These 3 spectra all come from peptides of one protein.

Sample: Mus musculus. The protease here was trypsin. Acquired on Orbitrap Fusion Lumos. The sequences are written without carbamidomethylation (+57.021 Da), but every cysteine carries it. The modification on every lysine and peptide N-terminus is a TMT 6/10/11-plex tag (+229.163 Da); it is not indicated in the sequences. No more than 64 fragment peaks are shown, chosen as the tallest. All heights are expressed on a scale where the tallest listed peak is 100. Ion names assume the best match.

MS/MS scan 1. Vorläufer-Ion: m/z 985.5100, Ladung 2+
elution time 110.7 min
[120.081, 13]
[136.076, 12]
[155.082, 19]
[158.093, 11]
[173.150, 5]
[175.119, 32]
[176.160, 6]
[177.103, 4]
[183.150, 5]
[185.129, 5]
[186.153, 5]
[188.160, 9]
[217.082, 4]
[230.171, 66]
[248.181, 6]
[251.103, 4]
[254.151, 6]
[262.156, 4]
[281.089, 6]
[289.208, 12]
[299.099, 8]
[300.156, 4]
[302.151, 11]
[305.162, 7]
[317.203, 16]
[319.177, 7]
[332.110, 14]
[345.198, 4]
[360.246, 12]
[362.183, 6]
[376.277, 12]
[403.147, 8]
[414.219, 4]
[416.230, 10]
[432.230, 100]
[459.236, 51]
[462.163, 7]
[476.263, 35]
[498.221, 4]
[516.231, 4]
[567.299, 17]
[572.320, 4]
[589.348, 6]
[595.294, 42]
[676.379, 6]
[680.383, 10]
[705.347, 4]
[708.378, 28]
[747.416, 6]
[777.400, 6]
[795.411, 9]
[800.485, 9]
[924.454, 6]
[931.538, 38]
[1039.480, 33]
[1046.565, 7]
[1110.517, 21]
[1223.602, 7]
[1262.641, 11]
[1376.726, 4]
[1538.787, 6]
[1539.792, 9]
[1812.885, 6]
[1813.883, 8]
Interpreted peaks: y1 = 175.119 | y4 = 476.263 | y5 = 589.348 | y6 = 676.379 | y7 = 747.416 | y9 = 931.538 | y10 = 1046.565 | y12 = 1262.641 | y14 = 1538.787 | b1 = 317.203 | b2 = 432.230 | b3 = 595.294 | b4 = 708.378 | b5 = 795.411 | b6 = 924.454 | b7 = 1039.480 | b8 = 1110.517 | b9 = 1223.602 | y1-NH3 = 158.093 | y2-NH3 = 305.162 | y3-NH3 = 362.183 | y4-NH3 = 459.236 | y5-NH3 = 572.320 | b2-H2O = 414.219 | b5-H2O = 777.400 | a1 = 289.208 | a3 = 567.299 | a4 = 680.383 | internal PG = 155.082 | internal AL = 185.129 | internal SE = 217.082 | internal DAL = 300.156 | internal PGF = 302.151 | internal SED = 332.110 | internal SEDA = 403.147 | Imm-F = 120.081 | Imm-Y = 136.076 | cleaved tag = 230.171 | y14 iso1 = 1539.792
First choice: SDYISEDALASLPGFR
Certainty: confident

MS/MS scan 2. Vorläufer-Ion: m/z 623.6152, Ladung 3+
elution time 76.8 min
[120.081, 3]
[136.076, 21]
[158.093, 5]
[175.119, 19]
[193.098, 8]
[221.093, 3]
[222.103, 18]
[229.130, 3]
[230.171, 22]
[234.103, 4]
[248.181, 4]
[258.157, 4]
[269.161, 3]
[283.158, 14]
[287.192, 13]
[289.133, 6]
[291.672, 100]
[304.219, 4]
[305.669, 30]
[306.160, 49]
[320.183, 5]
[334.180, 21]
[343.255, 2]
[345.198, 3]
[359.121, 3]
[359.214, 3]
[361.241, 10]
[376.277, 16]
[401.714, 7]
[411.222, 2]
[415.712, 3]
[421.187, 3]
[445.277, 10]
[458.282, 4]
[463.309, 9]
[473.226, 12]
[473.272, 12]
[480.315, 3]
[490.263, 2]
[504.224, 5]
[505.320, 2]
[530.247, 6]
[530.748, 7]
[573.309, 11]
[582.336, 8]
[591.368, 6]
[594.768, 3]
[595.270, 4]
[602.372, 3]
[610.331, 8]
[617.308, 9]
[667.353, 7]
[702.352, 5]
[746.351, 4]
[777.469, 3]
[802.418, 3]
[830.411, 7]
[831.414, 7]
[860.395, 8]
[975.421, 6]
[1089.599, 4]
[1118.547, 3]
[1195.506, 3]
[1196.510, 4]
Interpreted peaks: y1 = 175.119 | y2 = 306.160 | y3 = 421.187 | b1 = 287.192 | b2 = 473.272 | b3 = 610.331 | b3++ = 305.669 | b4 = 667.353 | b4++ = 334.180 | b5 = 830.411 | b5++ = 415.712 | b6++ = 473.226 | b7++ = 530.247 | b8++ = 594.768 | y1-NH3 = 158.093 | y2-NH3 = 289.133 | y4-CH4SO = 504.224 | y5-CH4SO = 617.308 | y6-CH4SO = 746.351 | y7-CH4SO = 860.395 | y8-CH4SO = 975.421 | y10-CH4SO = 1195.506 | a2 = 445.277 | a3 = 582.336 | a5 = 802.418 | internal GY-CO = 193.098 | internal GY = 221.093 | internal DNE = 359.121 | Imm-Y = 136.076 | cleaved tag = 230.171 | b7++ iso1 = 530.748 | b8++ iso1 = 595.270 | b5 iso1 = 831.414 | y10-CH4SO iso1 = 1196.510
First choice: GWHGYDNELM[+15.9949]DMR
Certainty: confident
Likely co-fragmented peptide: EVDEQM[+15.9949]LSVQSK, charge 3, m/z 623.00; its peaks: y1 = 376.277 | b2 = 458.282 | y2 = 463.309 | b3 = 573.309 | y3 = 591.368 | b4 = 702.352 | y5 = 777.469

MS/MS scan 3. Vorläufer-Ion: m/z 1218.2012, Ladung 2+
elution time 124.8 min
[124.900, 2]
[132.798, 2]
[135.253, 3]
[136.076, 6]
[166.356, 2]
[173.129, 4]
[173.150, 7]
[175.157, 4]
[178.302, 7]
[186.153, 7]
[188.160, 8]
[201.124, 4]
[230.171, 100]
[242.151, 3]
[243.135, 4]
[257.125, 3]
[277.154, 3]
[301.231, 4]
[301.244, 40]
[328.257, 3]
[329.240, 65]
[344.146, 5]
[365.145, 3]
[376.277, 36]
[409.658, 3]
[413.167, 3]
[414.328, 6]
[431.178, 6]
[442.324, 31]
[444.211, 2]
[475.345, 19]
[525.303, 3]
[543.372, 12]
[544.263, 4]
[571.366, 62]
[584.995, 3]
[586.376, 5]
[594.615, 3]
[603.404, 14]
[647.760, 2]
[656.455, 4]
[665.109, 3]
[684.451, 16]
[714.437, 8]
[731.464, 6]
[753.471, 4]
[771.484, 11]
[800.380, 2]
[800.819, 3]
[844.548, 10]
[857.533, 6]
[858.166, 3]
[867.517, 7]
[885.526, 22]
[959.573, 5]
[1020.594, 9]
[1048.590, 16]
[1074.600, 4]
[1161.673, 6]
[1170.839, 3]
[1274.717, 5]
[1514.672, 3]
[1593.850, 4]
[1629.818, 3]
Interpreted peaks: y1 = 376.277 | y2 = 475.345 | y3 = 603.404 | y4 = 731.464 | y5 = 844.548 | y6 = 959.573 | y7 = 1074.600 | y9 = 1274.717 | b1 = 329.240 | b2 = 442.324 | b3 = 571.366 | b4 = 684.451 | b5 = 771.484 | b6 = 885.526 | b7 = 1048.590 | b8 = 1161.673 | y3-NH3 = 586.376 | y4-NH3 = 714.437 | b5-H2O = 753.471 | b6-H2O = 867.517 | a1 = 301.244 | a2 = 414.328 | a3 = 543.372 | a4 = 656.455 | a6 = 857.533 | a7 = 1020.594 | internal LS-CO = 173.129 | internal LS = 201.124 | internal LQ = 242.151 | internal IE = 243.135 | internal QQ = 257.125 | internal YI = 277.154 | internal LDD = 344.146 | internal SNY = 365.145 | internal SLDD = 431.178 | internal ELSN = 444.211 | Imm-Y = 136.076 | cleaved tag = 230.171
First choice: VIELSNYISLDDLQQVK
Certainty: confident

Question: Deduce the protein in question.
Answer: Glycerophosphocholine cholinephosphodiesterase ENPP6 (Enpp6, Q8BGN3).

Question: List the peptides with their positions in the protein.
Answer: SDYISEDALASLPGFR (36-51), VIELSNYISLDDLQQVK (252-268), GWHGYDNELMDMR (352-364).

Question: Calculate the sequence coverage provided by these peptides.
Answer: They cover 10% of the protein, 46 of its 440 residues.